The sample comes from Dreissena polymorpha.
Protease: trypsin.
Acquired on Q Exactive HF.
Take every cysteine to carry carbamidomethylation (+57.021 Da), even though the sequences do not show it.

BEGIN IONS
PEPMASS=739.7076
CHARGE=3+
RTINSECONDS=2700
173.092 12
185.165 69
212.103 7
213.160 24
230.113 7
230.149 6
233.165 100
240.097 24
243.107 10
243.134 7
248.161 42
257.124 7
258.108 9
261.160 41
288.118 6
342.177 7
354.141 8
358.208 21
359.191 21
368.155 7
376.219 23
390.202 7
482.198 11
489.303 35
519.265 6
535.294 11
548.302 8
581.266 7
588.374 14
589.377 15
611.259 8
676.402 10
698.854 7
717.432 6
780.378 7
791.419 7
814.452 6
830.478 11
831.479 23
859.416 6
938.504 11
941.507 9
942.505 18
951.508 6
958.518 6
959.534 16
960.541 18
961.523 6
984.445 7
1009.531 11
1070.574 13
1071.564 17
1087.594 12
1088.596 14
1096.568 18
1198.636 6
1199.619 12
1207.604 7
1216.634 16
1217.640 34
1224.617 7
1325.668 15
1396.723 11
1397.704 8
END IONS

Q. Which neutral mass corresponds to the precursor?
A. With 1.00728 as the proton mass, (m/z − 1.00728) × 3 = 2216.101 Da.

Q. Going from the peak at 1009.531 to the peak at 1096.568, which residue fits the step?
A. That is a gap of 87.037, so it matches serine (S) (residue mass 87.032).

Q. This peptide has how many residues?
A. Number of residues: 21.

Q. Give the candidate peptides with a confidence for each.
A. LVTADGTYATQSAFDKTSNVK (confidence 0.99)

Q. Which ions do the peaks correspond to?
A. a2 = 185.165; b2 = 213.160; internal TAD = 288.118; y5 = 548.302; y6 = 676.402; y13 2+ = 698.854; y14 2+ = 780.378; y7 = 791.419; y16 2+ = 859.416; y8 = 938.504; y9 = 1009.531; y10 = 1096.568; y11-NH3 = 1207.604; y11 = 1224.617; y12 = 1325.668; y13 = 1396.723
Probably mixed in: FLEQQNQVLQTK (2+), giving y2 = 248.161; b2 = 261.160; y3 = 376.219; b3 = 390.202; y4 = 489.303; y5 = 588.374